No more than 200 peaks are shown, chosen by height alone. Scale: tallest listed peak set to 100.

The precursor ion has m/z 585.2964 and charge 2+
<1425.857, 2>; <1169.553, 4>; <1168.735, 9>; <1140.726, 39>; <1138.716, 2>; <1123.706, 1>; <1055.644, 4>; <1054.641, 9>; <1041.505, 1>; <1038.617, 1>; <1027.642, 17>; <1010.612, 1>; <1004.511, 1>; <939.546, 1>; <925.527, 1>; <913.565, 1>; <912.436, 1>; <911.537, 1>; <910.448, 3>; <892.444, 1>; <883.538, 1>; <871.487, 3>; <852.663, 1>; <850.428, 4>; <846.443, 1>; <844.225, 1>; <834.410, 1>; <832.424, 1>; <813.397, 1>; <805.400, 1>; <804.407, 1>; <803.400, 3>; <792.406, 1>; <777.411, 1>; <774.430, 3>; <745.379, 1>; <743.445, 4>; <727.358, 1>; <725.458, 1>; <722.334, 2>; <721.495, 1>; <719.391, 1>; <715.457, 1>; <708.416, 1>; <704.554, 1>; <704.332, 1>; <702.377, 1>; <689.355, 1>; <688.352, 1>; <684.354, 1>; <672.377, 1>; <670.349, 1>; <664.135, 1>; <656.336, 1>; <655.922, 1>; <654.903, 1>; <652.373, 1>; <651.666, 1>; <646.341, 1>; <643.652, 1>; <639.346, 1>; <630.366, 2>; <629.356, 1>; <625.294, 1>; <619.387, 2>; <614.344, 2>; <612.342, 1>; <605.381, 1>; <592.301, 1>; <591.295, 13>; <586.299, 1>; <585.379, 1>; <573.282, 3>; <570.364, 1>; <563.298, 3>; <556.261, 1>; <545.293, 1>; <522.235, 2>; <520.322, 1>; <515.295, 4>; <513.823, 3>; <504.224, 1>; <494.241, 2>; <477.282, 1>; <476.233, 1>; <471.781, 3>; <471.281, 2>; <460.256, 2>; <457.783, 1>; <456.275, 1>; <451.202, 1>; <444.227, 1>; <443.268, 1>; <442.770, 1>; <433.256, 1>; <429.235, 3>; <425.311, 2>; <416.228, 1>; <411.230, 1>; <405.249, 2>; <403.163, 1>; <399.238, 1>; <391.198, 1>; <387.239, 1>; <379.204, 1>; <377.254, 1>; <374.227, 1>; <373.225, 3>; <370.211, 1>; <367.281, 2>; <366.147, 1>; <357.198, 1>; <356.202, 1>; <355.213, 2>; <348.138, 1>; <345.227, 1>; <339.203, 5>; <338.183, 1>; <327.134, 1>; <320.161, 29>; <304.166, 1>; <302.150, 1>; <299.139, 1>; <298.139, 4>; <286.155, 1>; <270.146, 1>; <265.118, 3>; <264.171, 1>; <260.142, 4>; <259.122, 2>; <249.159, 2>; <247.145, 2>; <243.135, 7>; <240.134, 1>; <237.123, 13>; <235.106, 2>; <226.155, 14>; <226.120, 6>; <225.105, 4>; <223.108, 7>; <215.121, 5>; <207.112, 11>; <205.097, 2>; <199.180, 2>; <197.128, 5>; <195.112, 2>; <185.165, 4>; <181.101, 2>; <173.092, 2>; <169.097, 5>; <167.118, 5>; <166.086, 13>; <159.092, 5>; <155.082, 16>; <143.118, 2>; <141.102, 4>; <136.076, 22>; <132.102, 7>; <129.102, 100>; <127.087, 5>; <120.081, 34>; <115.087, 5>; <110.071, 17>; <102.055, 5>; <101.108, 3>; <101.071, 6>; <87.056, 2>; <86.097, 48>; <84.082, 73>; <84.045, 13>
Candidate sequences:
1) KMPKFSMPGF (fairly high)
Calculated monoisotopic mass: 1168.5773 Da
Precursor mass error: +0.8 ppm
Bond coverage: 7 of 9
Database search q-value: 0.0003
Organism: Homo sapiens
Peak annotations: Imm-K-NH3 (84.082); a1 (101.108); Imm-F (120.081); y1 (166.086); y2-H2O (205.097); y2 (223.108); b2 (260.142); y3-H2O (302.150); y3 (320.161); b3 (357.198); y4 (451.202); b9-NH3 2+ (494.241); b5-H2O (614.344); b6 (719.391); y7 (813.397); b7-H2O (832.424); b7 (850.428); y8-H2O (892.444); y8 (910.448); b9 (1004.511); y9 (1041.505)

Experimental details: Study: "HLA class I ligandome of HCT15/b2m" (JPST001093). Source organism: Homo sapiens. Proteolytic digestion was not part of the sample preparation. The instrument in this experiment was Q Exactive.